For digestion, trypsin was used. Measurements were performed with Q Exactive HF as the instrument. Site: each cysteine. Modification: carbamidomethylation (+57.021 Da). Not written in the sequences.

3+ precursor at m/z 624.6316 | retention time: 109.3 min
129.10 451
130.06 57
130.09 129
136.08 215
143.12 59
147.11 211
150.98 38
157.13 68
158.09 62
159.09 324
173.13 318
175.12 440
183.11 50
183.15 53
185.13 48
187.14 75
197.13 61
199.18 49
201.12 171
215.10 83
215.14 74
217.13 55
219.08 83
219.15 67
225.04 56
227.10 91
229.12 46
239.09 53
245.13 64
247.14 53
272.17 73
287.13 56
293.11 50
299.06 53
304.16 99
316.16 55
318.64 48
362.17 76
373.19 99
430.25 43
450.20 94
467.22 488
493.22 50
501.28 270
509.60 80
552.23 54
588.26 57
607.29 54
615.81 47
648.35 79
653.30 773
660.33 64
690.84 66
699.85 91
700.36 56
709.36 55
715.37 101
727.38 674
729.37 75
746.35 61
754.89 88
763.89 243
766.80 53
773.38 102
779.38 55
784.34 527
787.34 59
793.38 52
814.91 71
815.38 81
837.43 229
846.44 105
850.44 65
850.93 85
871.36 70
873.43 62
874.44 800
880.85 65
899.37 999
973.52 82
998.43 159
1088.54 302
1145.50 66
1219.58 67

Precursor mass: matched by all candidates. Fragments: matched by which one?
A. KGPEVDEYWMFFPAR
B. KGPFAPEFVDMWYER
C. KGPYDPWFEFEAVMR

(B)

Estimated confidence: very high, 99%
What each peak is:
175.12 → y1 +R
304.16 → y2 +E
467.22 → y3 +Y
653.30 → y4 +W
784.34 → y5 +M
899.37 → y6 +D
998.43 → y7 +V
1145.50 → y8 +F
430.25 → b4
501.28 → b5 +A
727.38 → b7 +PE
874.44 → b8 +F
973.52 → b9 +V
1088.54 → b10 +D
1219.58 → b11 +M
158.09 → y1-NH3
287.13 → y2-NH3
450.20 → y3-NH3
318.64 → y4-NH3++
215.10 → VD internal
217.13 → PF-CO internal
219.15 → FV-CO internal
227.10 → PE internal
245.13 → PF internal
247.14 → FV internal
293.11 → YE internal
316.16 → PFA internal
362.17 → FVD internal
373.19 → GPFA internal
136.08 → Y immonium
159.09 → W immonium